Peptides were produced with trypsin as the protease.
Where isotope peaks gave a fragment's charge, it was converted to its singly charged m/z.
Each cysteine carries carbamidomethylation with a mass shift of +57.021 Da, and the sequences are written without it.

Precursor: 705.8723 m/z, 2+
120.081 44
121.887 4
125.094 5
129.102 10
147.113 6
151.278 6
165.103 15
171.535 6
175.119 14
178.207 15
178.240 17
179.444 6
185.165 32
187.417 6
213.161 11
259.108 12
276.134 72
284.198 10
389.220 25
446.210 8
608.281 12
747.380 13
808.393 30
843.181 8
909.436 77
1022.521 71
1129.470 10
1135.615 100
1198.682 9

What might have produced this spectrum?
* FQLLTTVGDFNR (confident)

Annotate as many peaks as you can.
* 175.12 = y1
* 608.28 = y5
* 808.39 = y7
* 909.44 = y8
* 1022.52 = y9
* 1135.62 = y10
* 276.13 = b2
* 389.22 = b3
* 259.11 = b2-NH3
* 120.08 = F immonium

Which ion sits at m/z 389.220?
For m/z 389.220, the assignment is b3: the first 3 residues (FQL), charge 1+.